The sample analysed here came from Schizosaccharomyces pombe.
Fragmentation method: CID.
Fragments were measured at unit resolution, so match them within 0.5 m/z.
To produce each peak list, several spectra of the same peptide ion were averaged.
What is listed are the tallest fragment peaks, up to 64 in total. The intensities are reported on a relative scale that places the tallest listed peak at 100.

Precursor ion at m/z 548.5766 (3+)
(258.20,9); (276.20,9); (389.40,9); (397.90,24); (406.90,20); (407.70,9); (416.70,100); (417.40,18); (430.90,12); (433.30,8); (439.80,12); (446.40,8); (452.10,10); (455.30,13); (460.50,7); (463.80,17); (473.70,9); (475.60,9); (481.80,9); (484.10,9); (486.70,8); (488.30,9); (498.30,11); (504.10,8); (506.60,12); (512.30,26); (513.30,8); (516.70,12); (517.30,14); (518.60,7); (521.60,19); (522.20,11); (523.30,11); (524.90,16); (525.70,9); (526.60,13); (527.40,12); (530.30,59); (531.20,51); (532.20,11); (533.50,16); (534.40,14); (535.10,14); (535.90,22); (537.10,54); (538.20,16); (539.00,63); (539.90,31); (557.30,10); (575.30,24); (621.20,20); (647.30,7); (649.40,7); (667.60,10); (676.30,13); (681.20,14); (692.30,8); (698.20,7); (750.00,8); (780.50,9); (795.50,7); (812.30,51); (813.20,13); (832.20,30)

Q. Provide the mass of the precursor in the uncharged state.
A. Applying (m/z − 1.00728) × 3 yields 1642.708 Da.

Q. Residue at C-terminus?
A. Lysine [K].

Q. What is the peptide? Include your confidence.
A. C(cam)TVHVTNPC(cam)SPDEK (confident)

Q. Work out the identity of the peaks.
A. 276.20 = y2; 406.90 = b7(2+); 416.70 = y7(2+); 446.40 = b8-H2O(2+); 455.30 = b8(2+); 473.70 = y8(2+); 488.30 = y4; 498.30 = b4; 535.10 = b9(2+); 575.30 = y5; 692.30 = y12(2+); 698.20 = b6; 812.30 = b7; 813.20 = b7 13C; 832.20 = y7

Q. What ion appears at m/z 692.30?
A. For m/z 692.30, the assignment is y12(2+): the last 12 residues (VHVTNPCSPDEK), charge 2+.

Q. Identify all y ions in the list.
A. y2, y4, y5, y7, y8 and y12.

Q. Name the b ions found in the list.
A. b4, b6, b7, b8 and b9.